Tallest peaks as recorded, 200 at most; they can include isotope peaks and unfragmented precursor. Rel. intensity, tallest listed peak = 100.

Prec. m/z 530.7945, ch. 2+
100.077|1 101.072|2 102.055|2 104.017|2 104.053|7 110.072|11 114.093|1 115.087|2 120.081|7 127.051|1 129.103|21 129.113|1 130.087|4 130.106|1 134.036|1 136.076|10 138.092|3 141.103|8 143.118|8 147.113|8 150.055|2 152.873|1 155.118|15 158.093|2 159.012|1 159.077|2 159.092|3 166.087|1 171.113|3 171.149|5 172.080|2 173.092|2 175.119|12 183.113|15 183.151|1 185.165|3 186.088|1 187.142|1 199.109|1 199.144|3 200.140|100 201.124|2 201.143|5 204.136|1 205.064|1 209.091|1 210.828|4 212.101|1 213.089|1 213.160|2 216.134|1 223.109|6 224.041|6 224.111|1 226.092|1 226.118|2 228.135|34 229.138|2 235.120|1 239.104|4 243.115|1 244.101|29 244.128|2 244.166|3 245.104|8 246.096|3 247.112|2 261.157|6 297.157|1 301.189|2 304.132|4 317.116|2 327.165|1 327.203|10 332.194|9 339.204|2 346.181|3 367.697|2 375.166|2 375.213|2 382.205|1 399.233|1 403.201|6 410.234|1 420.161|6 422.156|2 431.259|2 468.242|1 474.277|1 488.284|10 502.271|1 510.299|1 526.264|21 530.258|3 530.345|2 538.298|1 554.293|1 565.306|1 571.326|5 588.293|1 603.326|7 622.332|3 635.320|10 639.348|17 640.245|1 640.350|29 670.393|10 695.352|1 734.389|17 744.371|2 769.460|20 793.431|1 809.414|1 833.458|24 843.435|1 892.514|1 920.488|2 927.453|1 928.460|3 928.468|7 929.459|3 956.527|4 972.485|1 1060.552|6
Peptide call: NIVVM(ox)GVANK
Est. probability: 99%
Runners-up: n/a
Elemental formula: C45H81N13O14S; Precursor error: -0.2 ppm; Share of listed intensity explained: 46%; Taxon: Bacillus subtilis; Residues whose order the peaks leave open: N1-I2
Peaks accounted for:
- y1+ +K, 147.113
- y2+ +N, 261.157
- y3+ +A, 332.194
- y4+ +V, 431.259
- y5+ +G, 488.284
- y6+ +M(ox), 635.320
- y7+ +V, 734.389
- y7++, 367.697
- y8+ +V, 833.458
- b2+ +NI, 228.135
- b3+ +V, 327.203
- y1-H2O+, 129.103
- y1-NH3+, 130.087
- y2-NH3+, 244.128
- y7-CH4SO+, 670.393
- y8-CH4SO+, 769.460
- a2+, 200.140
- internal-VM(ox)G, 304.132
- internal-VVM(ox), 346.181
- internal-VVM(ox)G, 403.201
- imm. M, 104.053
- y1-H2O+ M+1, 130.106
- a2+ M+1, 201.143
- b2+ M+1, 229.138

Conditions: In terms of species, the sample is from Bacillus subtilis subsp. subtilis str. 168. Enzymatic digestion was performed using trypsin. The mass spectrometer was Q Exactive.